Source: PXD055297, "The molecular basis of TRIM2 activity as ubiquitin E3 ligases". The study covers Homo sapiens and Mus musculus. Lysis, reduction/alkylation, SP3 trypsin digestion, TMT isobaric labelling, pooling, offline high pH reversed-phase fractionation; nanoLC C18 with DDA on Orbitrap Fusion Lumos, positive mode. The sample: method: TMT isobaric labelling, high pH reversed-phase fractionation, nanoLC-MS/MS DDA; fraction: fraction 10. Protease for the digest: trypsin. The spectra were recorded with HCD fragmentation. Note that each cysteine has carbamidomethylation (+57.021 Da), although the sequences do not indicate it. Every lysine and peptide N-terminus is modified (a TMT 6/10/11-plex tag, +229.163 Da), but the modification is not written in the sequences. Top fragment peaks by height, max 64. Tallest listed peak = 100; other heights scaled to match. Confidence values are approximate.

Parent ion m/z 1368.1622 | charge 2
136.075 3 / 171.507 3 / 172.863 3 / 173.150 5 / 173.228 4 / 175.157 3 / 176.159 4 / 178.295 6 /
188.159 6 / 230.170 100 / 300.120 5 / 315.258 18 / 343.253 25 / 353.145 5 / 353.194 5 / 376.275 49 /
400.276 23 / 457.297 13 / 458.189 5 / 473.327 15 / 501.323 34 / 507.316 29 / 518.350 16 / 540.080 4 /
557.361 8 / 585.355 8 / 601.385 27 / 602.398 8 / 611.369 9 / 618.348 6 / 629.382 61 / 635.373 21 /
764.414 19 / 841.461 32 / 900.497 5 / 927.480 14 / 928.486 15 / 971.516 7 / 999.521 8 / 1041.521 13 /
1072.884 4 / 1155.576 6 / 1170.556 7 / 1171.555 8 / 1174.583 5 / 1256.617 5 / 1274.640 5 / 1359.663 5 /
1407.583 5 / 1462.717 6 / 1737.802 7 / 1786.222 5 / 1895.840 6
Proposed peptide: LGTQPDSASSTYQENYEQMK
Certainty: 99%
Elemental formula: C111[13C]8H185N27[15N]2O42S; Matched intensity: 79%; Taxon: Mus musculus; Residues whose order the peaks leave open: P5-D6, S9-T11, Y12-Q13
Fragment ions: 136.075 = imm Y, 230.170 = cleaved tag, 300.120 = int(PDS), 315.258 = a1, 343.253 = b1, 376.275 = y1, 400.276 = b2, 458.189 = int(PDSAS), 473.327 = a3, 501.323 = b3, 507.316 = y2, 601.385 = a4, 611.369 = b4-18, 618.348 = y3-17, 629.382 = b4, 635.373 = y3, 764.414 = y4, 841.461 = b6, 900.497 = a7, 927.480 = y5, 928.486 = b7, 999.521 = b8, 1041.521 = y6, 1155.576 = b10-18, 1170.556 = y7, 1171.555 = y7 iso1, 1256.617 = b11-18, 1274.640 = b11, 1359.663 = p-17^2